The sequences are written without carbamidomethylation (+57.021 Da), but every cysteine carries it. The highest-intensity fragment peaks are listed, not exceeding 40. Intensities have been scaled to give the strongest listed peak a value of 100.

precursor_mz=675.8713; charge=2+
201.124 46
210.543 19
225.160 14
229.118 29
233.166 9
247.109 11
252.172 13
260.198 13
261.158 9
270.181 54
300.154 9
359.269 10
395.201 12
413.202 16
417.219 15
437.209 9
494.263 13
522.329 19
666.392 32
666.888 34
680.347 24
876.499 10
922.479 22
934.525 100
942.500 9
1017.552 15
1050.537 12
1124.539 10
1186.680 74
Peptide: GLVM(ox)PSLDYVLK, 90%
Molecular formula: C62H103N13O18S; Theoretical neutral mass: 1349.7265 Da; Cleavages seen: 5 of 11; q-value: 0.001; Protein: Glycine--tRNA ligase alpha subunit (glyQ, B1XNV4); Position in protein: 229-240; Measured neutral mass: 1349.728 Da; Order not fixed by the main ion series: G1-V3, P5-D8, L11-K12
Explained peaks: 252.172 = b3-H2O | 260.198 = y2 | 270.181 = b3 | 359.269 = y3 | 413.202 = PSLD internal | 417.219 = b4 | 522.329 = y4 | 934.525 = y8

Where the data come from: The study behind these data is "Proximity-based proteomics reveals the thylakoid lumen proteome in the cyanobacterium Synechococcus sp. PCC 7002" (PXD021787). The study covers Synechococcus sp. and Picosynechococcus sp. PCC 7002. Experimental condition: strain: PCC 7002; material: cells; medium: A+ medium, 37 °C, continuous light; treatment: biotin-phenol 2.5 mM 30 min then H2O2 10 mM 1 min (APEX2 labelling); extract: streptavidin enrichment of biotinylated proteins, on-bead trypsin digest. Digested with trypsin. The data come from Q Exactive HF-X. Fragments with a clear isotope pattern were recalculated as singly charged ions.